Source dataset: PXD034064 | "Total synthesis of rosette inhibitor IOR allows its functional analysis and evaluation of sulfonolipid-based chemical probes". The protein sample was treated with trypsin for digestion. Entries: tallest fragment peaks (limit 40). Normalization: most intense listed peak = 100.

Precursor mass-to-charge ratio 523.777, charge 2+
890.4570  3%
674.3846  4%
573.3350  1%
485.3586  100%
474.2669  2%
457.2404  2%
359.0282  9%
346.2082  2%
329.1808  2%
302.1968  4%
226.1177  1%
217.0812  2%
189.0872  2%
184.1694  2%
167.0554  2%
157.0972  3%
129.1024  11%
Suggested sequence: GVSETVQQAK
Est. probability: 99%
PTMs: none | Elemental formula: C43H75N13O17 | Calculated monoisotopic mass: 1045.5404 Da | Intensity explained: 20% | Bonds covered: 5 of 9 | Specificity: one end was not made by the enzyme
Peak annotations: a2 = 129.10, y6 = 674.38, b2 = 157.10, y8 = 890.46, y3-17 = 329.18, y4 = 474.27, y4-17 = 457.24, y3 = 346.21, y5 = 573.34, b3-18 = 226.12